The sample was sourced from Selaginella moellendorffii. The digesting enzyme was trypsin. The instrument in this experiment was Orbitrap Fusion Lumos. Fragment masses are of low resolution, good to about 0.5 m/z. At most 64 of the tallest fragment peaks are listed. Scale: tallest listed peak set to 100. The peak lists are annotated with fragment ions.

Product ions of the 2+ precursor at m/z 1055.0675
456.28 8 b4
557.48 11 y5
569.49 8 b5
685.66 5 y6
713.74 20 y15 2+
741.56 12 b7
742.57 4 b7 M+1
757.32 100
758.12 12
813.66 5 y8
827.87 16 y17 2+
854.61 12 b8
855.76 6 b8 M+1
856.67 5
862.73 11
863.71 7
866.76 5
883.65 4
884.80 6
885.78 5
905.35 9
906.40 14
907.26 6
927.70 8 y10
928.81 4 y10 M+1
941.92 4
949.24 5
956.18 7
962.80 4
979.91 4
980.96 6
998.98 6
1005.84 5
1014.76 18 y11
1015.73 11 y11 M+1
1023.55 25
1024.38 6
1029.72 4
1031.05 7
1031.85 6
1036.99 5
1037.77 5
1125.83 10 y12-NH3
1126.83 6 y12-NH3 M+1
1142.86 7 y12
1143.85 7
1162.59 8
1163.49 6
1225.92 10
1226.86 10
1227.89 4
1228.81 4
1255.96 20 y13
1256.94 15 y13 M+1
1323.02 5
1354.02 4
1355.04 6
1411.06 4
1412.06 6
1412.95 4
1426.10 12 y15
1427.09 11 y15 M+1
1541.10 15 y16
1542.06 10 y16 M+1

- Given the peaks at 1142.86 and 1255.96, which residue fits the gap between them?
  It works out to 113.10, which fits leucine or isoleucine (L/I) (residue mass 113.08).

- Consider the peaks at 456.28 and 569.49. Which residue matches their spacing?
  They sit 113.21 apart, and that matches leucine or isoleucine (L/I) (residue mass 113.08).

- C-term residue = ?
  Lysine (K)

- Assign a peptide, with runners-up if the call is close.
  [+42.0106]-ANIDIDGILQSGGGAKPEIAK
Confidence: 99%

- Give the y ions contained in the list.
  y5, y6, y8, y10, y11, y12, y13, y15, y16 and y17.